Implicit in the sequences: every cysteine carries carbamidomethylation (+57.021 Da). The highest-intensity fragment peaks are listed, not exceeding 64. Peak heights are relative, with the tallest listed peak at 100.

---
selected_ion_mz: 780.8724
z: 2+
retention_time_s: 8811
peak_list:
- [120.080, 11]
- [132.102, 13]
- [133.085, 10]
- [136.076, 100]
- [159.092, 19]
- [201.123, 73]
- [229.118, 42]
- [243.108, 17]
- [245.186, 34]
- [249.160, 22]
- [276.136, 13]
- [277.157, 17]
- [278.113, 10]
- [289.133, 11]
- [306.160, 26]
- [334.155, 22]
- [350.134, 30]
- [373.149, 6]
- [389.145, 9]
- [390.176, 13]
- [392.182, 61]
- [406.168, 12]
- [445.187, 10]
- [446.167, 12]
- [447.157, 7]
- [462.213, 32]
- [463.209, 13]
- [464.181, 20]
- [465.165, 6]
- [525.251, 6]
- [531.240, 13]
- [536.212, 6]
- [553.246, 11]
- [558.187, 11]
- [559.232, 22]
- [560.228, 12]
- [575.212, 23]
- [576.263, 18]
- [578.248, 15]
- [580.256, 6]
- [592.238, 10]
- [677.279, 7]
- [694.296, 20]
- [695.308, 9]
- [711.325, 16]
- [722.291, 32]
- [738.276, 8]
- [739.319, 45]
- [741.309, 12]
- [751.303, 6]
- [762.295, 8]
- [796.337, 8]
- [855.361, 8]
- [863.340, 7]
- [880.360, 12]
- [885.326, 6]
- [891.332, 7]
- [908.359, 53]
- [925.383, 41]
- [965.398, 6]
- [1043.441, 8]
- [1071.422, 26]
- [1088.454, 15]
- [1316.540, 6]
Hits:
#1 WFQNYGEYLDIL [secure, 99%]
PTMs: none | Calculated monoisotopic mass: 1559.7296 Da | Error: +0.4 ppm | Intensity explained: 72% | Backbone bonds with an ion: 9 of 11 | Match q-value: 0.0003 | From protein: S-adenosylmethionine-dependent nucleotide dehydratase RSAD2 (RSAD2, Q8WXG1) | Termini: one end was not made by the enzyme
Annotated peaks:
| m/z | ion |
|---|---|
| 132.102 | y1 |
| 245.186 | y2 |
| 334.155 | b2 |
| 462.213 | b3 |
| 576.263 | b4 |
| 739.319 | b5 |
| 796.337 | b6 |
| 925.383 | b7 |
| 1088.454 | b8 |
| 445.187 | b3-NH3 |
| 559.232 | b4-NH3 |
| 722.291 | b5-NH3 |
| 908.359 | b7-NH3 |
| 1071.422 | b8-NH3 |
| 306.160 | a2 |
| 711.325 | a5 |
| 201.123 | internal-LD-CO |
| 229.118 | internal-LD |
| 243.108 | internal-QN |
| 249.160 | internal-YL-CO |
| 276.136 | internal-FQ |
| 277.157 | internal-YL |
| 278.113 | internal-NY |
| 350.134 | internal-YGE |
| 390.176 | internal-FQN |
| 392.182 | internal-YLD |
| 464.181 | internal-NYGE |
| 120.080 | Imm-F |
| 136.076 | Imm-Y |
| 159.092 | Imm-W |

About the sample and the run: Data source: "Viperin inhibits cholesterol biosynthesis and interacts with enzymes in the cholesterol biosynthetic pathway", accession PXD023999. This one is from Homo sapiens. The sample: strain: HEK293T; material: cells; genotype: 3x-FLAG-viperin overexpression; treatment: anti-FLAG pull-down; extract: anti-FLAG immunoprecipitation. Proteins were proteolysed with trypsin. Fragmentation was carried out by HCD, with Orbitrap Fusion as the instrument.